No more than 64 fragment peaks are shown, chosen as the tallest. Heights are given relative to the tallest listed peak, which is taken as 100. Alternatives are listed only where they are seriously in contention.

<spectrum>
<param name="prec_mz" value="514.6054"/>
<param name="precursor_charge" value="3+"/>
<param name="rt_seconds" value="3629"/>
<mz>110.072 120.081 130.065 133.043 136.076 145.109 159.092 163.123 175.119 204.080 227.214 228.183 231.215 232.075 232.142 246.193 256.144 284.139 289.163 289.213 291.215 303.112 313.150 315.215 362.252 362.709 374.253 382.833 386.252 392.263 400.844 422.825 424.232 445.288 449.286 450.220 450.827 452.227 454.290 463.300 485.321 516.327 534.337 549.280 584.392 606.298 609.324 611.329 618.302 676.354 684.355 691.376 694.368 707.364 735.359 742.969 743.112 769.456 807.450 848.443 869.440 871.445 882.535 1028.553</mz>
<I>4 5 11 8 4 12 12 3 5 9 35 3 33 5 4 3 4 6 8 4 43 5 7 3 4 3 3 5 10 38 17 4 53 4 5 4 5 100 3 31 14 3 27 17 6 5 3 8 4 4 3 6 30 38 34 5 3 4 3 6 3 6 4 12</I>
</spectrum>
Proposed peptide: [iTRAQ4plex]-SGYPWIC[Carbamidomethyl]AATK[iTRAQ4plex]
Estimated probability: 0.99
Not ruled out: n/a
Chemical formula: C65[13C]6H108N16[15N]2O18S; Calculated mass: 1540.7952 Da; Explained intensity: 66%; Bonds covered: 10 of 10; Order not shown by the fragments: none
Ions assigned: 133.043 (imm. C(cam)), 136.076 (imm. Y), 145.109 (whole tag), 159.092 (imm. W), 204.080 (int. C[Carbamidomethyl]A-CO), 232.075 (int. C[Carbamidomethyl]A), 232.142 (b1), 256.144 (int. PW-CO), 284.139 (int. PW), 289.163 (b2), 291.215 (y1), 303.112 (int. C[Carbamidomethyl]AA), 374.253 (y2-H2O), 392.263 (y2), 424.232 (a3), 445.288 (y3-H2O), 452.227 (b3), 463.300 (y3), 516.327 (y4-H2O), 534.337 (y4), 549.280 (b4), 676.354 (y5-H2O), 694.368 (y5), 707.364 (a5), 735.359 (b5), 807.450 (y6), 848.443 (b6)

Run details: The biological material was derived from Neisseria gonorrhoeae. The study compares the whole-cell proteomes of three extended-spectrum cephalosporin-resistant Neisseria gonorrhoeae clinical isolates with the susceptible reference strain ATCC 49226 to explore resistance mechanisms. All four strains were labelled with iTRAQ 4plex, mixed, and fractionated by high-pH reversed-phase chromatography before low-pH nano-LC-MS/MS. Experimental condition: material: cells; medium: GC agar; time: 20 h growth; extract: whole-cell lysate, tryptic peptides; itraq channels: reference strain ATCC 49226 (114) and three cephalosporin-resistant clinical isolates (115, 116, 117). The peptides come from proteins digested with trypsin. Acquired on Q Exactive.